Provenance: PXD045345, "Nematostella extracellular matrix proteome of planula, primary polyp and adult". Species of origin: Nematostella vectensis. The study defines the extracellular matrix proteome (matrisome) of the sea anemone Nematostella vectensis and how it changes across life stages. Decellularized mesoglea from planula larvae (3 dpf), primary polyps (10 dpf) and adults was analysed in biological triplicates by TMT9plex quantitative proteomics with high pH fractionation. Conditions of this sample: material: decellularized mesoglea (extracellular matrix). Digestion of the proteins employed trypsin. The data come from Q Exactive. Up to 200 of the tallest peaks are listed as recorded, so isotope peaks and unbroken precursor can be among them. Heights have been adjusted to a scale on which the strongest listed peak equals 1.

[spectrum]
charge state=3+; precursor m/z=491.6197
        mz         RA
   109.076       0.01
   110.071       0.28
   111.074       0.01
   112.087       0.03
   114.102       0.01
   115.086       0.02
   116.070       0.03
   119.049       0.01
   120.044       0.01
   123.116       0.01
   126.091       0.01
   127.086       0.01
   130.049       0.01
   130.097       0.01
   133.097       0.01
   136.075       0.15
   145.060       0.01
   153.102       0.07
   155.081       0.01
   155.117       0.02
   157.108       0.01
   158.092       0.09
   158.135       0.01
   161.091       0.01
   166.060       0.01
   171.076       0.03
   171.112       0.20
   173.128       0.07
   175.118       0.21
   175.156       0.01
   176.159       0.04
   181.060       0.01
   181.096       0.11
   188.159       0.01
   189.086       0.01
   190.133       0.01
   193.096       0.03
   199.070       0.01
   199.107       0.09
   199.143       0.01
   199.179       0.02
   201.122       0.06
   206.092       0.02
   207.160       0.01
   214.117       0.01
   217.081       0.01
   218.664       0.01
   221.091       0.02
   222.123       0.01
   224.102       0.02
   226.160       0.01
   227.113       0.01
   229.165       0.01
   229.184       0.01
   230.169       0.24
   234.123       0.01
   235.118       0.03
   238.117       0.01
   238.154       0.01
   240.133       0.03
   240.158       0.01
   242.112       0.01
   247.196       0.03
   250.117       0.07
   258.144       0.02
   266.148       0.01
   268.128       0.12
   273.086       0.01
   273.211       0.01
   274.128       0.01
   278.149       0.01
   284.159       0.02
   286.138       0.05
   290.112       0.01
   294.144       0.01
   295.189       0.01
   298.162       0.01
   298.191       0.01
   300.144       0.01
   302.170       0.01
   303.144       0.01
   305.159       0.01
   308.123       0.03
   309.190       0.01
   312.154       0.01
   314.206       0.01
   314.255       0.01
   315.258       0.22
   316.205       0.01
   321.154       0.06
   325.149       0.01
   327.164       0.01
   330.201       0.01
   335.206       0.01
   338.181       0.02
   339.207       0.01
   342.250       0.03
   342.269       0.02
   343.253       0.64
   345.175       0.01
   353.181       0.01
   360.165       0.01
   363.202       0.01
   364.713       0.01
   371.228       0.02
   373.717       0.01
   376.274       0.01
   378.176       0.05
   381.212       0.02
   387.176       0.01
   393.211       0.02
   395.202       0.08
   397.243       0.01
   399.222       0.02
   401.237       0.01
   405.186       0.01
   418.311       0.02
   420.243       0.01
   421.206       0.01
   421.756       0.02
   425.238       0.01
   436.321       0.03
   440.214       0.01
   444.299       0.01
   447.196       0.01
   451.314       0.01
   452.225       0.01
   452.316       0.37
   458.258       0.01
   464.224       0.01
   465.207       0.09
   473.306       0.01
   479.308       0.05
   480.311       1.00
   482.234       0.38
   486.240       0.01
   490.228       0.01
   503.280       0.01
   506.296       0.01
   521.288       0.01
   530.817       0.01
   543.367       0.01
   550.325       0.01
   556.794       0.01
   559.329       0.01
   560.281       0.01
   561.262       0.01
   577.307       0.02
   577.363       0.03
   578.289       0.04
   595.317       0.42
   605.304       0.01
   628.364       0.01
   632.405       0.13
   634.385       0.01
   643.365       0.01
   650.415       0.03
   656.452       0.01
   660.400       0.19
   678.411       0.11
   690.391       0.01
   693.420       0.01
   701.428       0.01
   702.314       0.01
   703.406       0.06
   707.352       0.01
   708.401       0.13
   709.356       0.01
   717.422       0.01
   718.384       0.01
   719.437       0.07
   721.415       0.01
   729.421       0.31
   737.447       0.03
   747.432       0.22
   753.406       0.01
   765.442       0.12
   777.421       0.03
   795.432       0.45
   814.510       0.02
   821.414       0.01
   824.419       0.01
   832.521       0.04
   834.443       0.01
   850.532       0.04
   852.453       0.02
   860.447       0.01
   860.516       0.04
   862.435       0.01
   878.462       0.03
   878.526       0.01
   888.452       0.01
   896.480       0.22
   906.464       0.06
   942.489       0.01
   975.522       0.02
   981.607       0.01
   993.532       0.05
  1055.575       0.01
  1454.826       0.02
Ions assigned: 110.071 Imm-H; 111.074 Imm-H 13C; 112.087 Imm-R-NH3; 136.075 Imm-Y; 145.060 internal SG; 157.108 y(1)-H2O; 158.092 y(1)-NH3; 161.091 internal TS-CO; 171.076 internal TS-H2O; 171.112 internal PT-CO; 173.128 internal SI-CO; 175.118 y(1); 181.096 internal PT-H2O; 189.086 internal TS; 193.096 internal GY-CO; 199.107 internal PT; 201.122 internal SI; 221.091 internal GY; 230.169 intact tag; 235.118 internal HP; 240.133 internal ISG-H2O; 258.144 internal ISG; 268.128 internal PTS-H2O; 284.159 internal TSI-H2O; 286.138 internal PTS; 290.112 internal SGY-H2O; 298.162 y(5)(2+); 302.170 internal TSI; 308.123 internal SGY; 314.206 internal SII; 315.258 a(1); 321.154 y(2)-NH3; 338.181 y(2); 343.253 b(1); 371.228 internal IISG; 378.176 y(3)-NH3; 395.202 y(3); 399.222 internal PTSI; 401.237 internal SIIS; 421.206 internal ISGY; 452.316 a(2); 464.224 y(4)-H2O; 465.207 y(4)-NH3; 480.311 b(2); 482.234 y(4); 530.817 b(8)-H2O(2+); 556.794 y(10)-H2O(2+); 559.329 b(9)-H2O(2+); 577.307 y(5)-H2O; 577.363 b(3); 578.289 y(5)-NH3; 595.317 y(5); 650.415 a(4); 660.400 b(4)-H2O; 678.411 b(4); 690.391 y(6)-H2O; 708.401 y(6); 737.447 a(5); 747.432 b(5)-H2O; 765.442 b(5); 777.421 y(7)-H2O; 795.432 y(7); 850.532 a(6); 860.516 b(6)-H2O; 878.462 y(8)-H2O; 878.526 b(6); 896.480 y(8); 975.522 y(9)-H2O; 993.532 y(9)
Proposed peptide: [TMT6plex]-IHPTSIISGYR [confident, 99%]
Formula: C64[13C]4H110N17[15N]O18 | Theoretical neutral mass: 1471.8350 Da | Mass error: +1.5 ppm | Share of listed intensity explained: 80% | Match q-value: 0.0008 | Order not fixed by the main ion series: none